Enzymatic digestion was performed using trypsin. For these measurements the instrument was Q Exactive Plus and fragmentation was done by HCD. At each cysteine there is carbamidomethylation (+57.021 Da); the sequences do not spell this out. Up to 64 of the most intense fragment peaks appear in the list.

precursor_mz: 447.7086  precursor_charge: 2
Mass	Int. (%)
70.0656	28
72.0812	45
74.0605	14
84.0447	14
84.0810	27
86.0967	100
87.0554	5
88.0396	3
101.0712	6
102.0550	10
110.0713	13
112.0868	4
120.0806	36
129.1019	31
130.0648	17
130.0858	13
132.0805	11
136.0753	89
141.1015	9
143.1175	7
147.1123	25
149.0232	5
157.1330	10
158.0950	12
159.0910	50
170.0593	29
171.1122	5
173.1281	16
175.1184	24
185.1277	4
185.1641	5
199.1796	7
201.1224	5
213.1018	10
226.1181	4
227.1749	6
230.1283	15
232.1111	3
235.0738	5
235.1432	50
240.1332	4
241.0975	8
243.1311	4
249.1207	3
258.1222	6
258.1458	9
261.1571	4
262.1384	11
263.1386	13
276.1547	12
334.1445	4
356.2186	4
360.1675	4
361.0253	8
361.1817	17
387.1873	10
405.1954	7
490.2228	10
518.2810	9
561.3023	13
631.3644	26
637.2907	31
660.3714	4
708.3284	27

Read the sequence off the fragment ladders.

Neutral precursor mass: 893.403 Da, from m/z 447.7086 at charge 2+.

y series | from C-terminus | start H2O + H+ (19.018):
y1 175.1184: +156.1006 = R
y(n) 361.1817: +186.0633 = a gap, perhaps W, or A + D, or E + G
y(n) 490.2228: +129.0411 = E
y(n) 637.2907: +147.0679 = F
y(n) 708.3284: +71.0377 = A
Step from the last y ion to MH+: 186.08 = W

Sequence with mass gaps: WAFE{186.0633}R.

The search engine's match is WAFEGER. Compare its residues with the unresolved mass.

GE weighs 186.064, for the gap of 186.0633.
The whole peptide comes to 893.403 Da, against 893.403 measured.

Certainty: secure
Peaks accounted for: y_1 175.1184, y_3 361.1817, y_4 490.2228, y_5 637.2907, y_6 708.3284, b_2 258.1222, a_2 230.1283, imm(E-H2O) 84.0447, imm(E) 102.0550, imm(R-NH3) 112.0868, imm(F) 120.0806, imm(W) 159.0910